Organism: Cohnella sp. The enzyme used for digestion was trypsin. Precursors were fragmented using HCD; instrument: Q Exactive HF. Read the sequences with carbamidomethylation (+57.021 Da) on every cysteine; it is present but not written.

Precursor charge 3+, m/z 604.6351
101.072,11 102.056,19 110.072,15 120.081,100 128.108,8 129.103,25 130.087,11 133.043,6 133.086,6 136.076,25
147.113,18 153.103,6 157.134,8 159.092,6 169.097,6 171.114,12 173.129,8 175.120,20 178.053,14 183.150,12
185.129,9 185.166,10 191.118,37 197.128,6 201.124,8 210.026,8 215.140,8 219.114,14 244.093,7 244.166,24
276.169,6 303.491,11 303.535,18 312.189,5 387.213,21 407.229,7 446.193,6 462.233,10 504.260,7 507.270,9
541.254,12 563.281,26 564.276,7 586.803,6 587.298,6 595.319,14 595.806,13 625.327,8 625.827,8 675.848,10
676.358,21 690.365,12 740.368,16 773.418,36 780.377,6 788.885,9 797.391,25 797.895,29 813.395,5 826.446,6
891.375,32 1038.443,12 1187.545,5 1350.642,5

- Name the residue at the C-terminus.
  Lysine [K].

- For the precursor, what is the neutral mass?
  With 1.00728 as the proton mass, (m/z − 1.00728) × 3 = 1810.883 Da.

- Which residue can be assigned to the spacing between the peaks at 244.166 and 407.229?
  Gap: 163.063 | Match: tyrosine (Y) | Residue mass: 163.063

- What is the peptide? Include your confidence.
  AFNETLESIREDYPK - firm, 99%

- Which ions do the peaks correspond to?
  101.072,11 [none] 102.056,19 [imm E] 110.072,15 [none] 120.081,100 [imm F] 128.108,8 [none] 129.103,25 [y1-18] 130.087,11 [y1-17] 133.043,6 [none] 133.086,6 [none] 136.076,25 [imm Y]
147.113,18 [y1] 153.103,6 [none] 157.134,8 [none] 159.092,6 [none] 169.097,6 [none] 171.114,12 [none] 173.129,8 [none] 175.120,20 [none] 178.053,14 [none] 183.150,12 [none]
185.129,9 [none] 185.166,10 [none] 191.118,37 [a2] 197.128,6 [none] 201.124,8 [none] 210.026,8 [none] 215.140,8 [none] 219.114,14 [b2] 244.093,7 [none] 244.166,24 [y2]
276.169,6 [none] 303.491,11 [none] 303.535,18 [none] 312.189,5 [none] 387.213,21 [none] 407.229,7 [y3] 446.193,6 [none] 462.233,10 [none] 504.260,7 [y8^2] 507.270,9 [none]
541.254,12 [none] 563.281,26 [none] 564.276,7 [none] 586.803,6 [none] 587.298,6 [none] 595.319,14 [none] 595.806,13 [none] 625.327,8 [y10^2] 625.827,8 [y10^2 isotope] 675.848,10 [y11^2]
676.358,21 [none] 690.365,12 [none] 740.368,16 [y12^2] 773.418,36 [none] 780.377,6 [none] 788.885,9 [y13-17^2] 797.391,25 [y13^2] 797.895,29 [y13^2 isotope] 813.395,5 [none] 826.446,6 [none]
891.375,32 [none] 1038.443,12 [none] 1187.545,5 [none] 1350.642,5 [none]
Apparently also in the isolation window: RPGGFCTDFPLTGETR (3+), giving 175.120 y1, 276.169 y2, 462.233 y4, 563.281 y5, 676.358 y6, 773.418 y7, 891.375 b8, 1038.443 b9